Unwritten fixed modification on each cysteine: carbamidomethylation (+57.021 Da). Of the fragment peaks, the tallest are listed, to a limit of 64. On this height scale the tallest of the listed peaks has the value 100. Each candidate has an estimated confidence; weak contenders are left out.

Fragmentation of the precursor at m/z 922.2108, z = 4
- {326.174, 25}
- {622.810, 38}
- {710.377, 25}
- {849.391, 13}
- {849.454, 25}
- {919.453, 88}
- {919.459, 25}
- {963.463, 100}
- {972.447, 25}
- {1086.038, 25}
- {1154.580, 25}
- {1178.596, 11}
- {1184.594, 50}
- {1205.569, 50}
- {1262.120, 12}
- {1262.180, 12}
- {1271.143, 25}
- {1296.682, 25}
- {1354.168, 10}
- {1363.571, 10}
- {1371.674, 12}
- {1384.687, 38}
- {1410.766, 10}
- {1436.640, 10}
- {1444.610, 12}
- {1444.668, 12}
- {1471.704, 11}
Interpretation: ERKDQYVPEVSALDLSHTNGQLELDSESADLVK [0.60]; else none of these [0.40]
Neutral mass: 3684.814 Da
Peak assignments: 963.463 = y9, 1205.569 = y11, 1086.038 = y20(2+), 1271.143 = y24(2+), 919.459 = b7, 622.810 = b10(2+), 1184.594 = b21(2+), 919.453 = y17-18(2+), 1262.120 = y24-18(2+), 1384.687 = b12-18

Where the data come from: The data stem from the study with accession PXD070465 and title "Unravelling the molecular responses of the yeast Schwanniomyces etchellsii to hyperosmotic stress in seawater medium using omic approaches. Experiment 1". Experimental condition: organism: Schwanniomyces etchellsii; strain: CECT 11406; material: yeast cells. Protein digestion was performed with trypsin. Instrument for these spectra: TripleTOF 6600+.